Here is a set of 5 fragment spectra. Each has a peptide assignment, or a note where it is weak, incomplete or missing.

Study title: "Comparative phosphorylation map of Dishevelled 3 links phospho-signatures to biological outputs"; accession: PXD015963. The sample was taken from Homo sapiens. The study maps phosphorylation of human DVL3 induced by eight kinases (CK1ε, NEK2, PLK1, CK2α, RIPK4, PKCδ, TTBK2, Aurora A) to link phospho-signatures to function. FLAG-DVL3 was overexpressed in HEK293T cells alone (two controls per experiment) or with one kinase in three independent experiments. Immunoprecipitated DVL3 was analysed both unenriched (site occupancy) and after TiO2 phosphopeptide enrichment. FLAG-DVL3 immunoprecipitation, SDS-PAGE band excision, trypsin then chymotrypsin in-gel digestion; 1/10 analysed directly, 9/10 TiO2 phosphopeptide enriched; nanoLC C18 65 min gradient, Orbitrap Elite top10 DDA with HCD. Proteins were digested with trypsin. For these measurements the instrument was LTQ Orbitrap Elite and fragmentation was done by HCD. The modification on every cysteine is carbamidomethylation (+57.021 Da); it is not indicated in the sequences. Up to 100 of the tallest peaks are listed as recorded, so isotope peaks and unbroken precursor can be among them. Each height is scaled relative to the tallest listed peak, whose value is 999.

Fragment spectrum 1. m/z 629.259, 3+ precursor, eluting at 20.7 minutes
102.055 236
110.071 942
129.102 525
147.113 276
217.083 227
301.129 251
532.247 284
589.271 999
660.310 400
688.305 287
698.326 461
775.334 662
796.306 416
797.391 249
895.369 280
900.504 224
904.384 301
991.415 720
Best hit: S(+79.97)DSRAQAVSEDAGGNEGR
Est. probability: 0.55
Not ruled out: SDS(+79.97)RAQAVSEDAGGNEGR (0.35)
Too few site-determining ions to place the modification firmly.
Taxon: Homo sapiens
Marked peaks (best match):
y5: 532.247
y6: 589.271
y7: 660.310
y8: 775.334
y9: 904.384
y10: 991.415
b7: 796.306
b8: 895.369
b7-H3PO4: 698.326
b8-H3PO4: 797.391
internal-SE: 217.083
imm E: 102.055

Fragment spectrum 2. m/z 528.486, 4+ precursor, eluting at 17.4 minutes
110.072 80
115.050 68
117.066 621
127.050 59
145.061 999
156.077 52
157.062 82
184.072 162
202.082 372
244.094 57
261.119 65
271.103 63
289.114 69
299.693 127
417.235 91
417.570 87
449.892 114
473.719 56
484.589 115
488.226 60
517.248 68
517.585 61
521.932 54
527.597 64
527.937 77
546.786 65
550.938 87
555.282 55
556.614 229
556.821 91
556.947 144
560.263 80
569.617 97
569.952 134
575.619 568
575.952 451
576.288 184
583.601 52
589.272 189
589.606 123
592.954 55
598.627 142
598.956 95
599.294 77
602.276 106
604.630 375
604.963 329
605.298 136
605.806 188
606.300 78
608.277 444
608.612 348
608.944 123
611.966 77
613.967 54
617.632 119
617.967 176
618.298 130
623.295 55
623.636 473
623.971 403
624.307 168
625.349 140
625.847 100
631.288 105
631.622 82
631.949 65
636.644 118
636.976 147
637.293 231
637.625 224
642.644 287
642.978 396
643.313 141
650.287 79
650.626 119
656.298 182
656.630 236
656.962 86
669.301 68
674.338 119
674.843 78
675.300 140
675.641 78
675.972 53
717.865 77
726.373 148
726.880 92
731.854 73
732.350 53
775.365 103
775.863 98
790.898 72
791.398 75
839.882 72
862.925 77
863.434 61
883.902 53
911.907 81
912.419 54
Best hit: SGGSGSESDHTTRSS(+79.97)LRGPR
Est. probability: 0.45
Not ruled out: SGGSGSESDHTTRS(+79.97)SLRGPR (0.25); SGGSGSESDHTT(+79.97)RSSLRGPR (0.20); SGGSGSESDHT(+79.97)TRSSLRGPR (0.05)
Too few site-determining ions to place the modification firmly.
Taxon: Homo sapiens
Marked peaks (best match):
y5++: 299.693
y9++: 555.282
y10++: 605.806
y11++: 674.338
y11+++: 449.892
y12++: 731.854
y13++: 775.365
y13+++: 517.248
y14++: 839.882
y14+++: 560.263
y15+++: 589.272
y16++: 911.907
y16+++: 608.277
y17+++: 637.293
y18+++: 656.298
y19+++: 675.300
b2: 145.061
b3: 202.082
b4: 289.114
y10-H3PO4++: 556.821
y11-H3PO4++: 625.349
y13-H3PO4++: 726.373
y14-H3PO4++: 790.898
y16-H3PO4++: 862.925
b2-H2O: 127.050
b3-H2O: 184.072
b4-H2O: 271.103
a2: 117.066
a4: 261.119
internal-GG: 115.050
imm H: 110.072
y13+++ isotope: 517.585
y15+++ isotope: 589.606
y16+++ isotope: 608.612
y16+++ 2nd isotope: 608.944
y11-H3PO4++ isotope: 625.847
y17+++ isotope: 637.625
y18+++ isotope: 656.630
y18+++ 2nd isotope: 656.962
y11++ isotope: 674.843
y13-H3PO4++ isotope: 726.880
y12++ isotope: 732.350
y13++ isotope: 775.863
y14-H3PO4++ isotope: 791.398
y16-H3PO4++ isotope: 863.434

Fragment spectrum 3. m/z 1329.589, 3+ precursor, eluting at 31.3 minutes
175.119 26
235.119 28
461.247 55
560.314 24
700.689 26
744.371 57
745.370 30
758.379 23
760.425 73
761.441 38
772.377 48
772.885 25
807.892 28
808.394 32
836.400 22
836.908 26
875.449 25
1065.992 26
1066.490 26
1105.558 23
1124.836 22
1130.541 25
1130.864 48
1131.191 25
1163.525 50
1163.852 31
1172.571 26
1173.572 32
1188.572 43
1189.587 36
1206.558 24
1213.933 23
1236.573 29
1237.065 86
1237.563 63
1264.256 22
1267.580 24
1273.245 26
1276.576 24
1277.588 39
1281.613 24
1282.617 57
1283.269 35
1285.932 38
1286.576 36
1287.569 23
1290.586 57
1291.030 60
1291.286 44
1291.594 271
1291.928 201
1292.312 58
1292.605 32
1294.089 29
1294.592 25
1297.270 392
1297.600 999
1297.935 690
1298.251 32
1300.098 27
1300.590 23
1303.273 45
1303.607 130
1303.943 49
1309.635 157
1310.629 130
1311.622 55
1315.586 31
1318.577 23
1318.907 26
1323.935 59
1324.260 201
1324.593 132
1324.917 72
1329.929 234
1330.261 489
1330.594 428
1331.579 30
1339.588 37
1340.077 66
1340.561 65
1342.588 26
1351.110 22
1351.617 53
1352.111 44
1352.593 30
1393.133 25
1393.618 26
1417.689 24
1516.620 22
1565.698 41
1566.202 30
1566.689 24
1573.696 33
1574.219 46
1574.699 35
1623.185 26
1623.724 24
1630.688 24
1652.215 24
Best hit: TGGIGDSRPPSFHPHAGGGSQENLDNDT(+79.97)ETDSLVSAQR
Est. probability: 0.70
Not ruled out: TGGIGDSRPPSFHPHAGGGSQENLDNDTET(+79.97)DSLVSAQR (0.25)
Too few site-determining ions to place the modification firmly.
Taxon: Homo sapiens
Marked peaks (best match):
y1: 175.119
y4: 461.247
y5: 560.314
y7: 760.425
y8: 875.449
y10: 1105.558
y11: 1286.576
y14: 1630.688
y24++: 1291.030
y25++: 1339.588
y29++: 1573.696
b8: 744.371
b12: 1172.571
b13: 1309.635
b15++: 772.377
b16++: 807.892
b17++: 836.400
b25++: 1236.573
b27++: 1351.110
y11-H3PO4: 1188.572
y12-H3PO4: 1303.607
y25-H3PO4++: 1290.586
y28-NH3++: 1516.620
b13-H2O: 1291.594
b27-NH3++: 1342.588
prec-NH3+++: 1323.935
b8 isotope: 745.370
b15++ isotope: 772.885
b16++ isotope: 808.394
b17++ isotope: 836.908
b12 isotope: 1173.572
y11 isotope: 1287.569
b13-H2O isotope: 1292.605
b13 isotope: 1310.629
b13 2nd isotope: 1311.622
prec-NH3+++ isotope: 1324.260
prec-NH3+++ 2nd isotope: 1324.593
prec-NH3+++ 3rd isotope: 1324.917
b27++ isotope: 1351.617
b27++ 2nd isotope: 1352.111

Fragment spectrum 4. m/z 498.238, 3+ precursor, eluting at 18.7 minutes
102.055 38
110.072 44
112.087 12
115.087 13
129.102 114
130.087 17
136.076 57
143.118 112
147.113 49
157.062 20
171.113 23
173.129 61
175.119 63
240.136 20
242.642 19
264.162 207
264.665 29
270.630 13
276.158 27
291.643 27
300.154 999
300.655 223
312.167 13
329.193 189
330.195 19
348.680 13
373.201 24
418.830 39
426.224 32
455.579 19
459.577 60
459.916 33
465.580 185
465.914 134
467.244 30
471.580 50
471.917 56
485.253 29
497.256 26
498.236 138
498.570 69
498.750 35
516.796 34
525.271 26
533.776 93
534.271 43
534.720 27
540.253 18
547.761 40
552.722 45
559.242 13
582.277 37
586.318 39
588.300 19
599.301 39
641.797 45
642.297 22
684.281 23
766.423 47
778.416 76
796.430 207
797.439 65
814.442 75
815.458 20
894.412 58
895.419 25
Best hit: RRGNDPLTSS(+79.97)PGR
Est. probability: 0.85
Not ruled out: RRGNDPLTS(+79.97)SPGR (0.10)
Too few site-determining ions to place the modification firmly.
PTMs: phosphorylation on S10
Elemental formula: C56H98N23O23P
Calculated mass: 1491.6944 Da
Explained intensity: 60%
Backbone bonds with an ion: 6 of 12
Taxon: Homo sapiens
Marked peaks (best match):
y1: 175.119
y3: 329.193
y6: 684.281
y8: 894.412
b4++: 242.642
b5: 599.301
b5++: 300.154
b6++: 348.680
y3-NH3: 312.167
y5-H3PO4: 485.253
y8-H3PO4: 796.430
b4-NH3: 467.244
b5-NH3: 582.277
b5-NH3++: 291.643
b10-H3PO4++: 533.776
prec-H3PO4+++: 465.580
prec+++: 498.236
imm R-NH3: 112.087
b5++ isotope: 300.655
y3 isotope: 330.195
prec-H3PO4+++ isotope: 465.914
prec+++ isotope: 498.570
y8-H3PO4 isotope: 797.439
y8 isotope: 895.419

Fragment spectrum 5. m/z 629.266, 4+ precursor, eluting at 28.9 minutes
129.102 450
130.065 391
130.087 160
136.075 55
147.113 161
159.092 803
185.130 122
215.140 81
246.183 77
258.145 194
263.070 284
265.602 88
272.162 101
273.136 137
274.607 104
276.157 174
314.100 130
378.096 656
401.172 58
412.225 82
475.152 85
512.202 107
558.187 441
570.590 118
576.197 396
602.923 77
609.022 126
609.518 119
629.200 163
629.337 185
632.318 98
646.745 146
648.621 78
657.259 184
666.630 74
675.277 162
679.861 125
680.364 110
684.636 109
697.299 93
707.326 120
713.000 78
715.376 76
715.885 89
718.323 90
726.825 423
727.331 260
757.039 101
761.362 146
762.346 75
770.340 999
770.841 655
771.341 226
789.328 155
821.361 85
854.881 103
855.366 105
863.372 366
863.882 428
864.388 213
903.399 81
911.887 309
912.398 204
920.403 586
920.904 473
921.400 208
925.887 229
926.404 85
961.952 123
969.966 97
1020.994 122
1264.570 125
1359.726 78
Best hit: no peptide assigned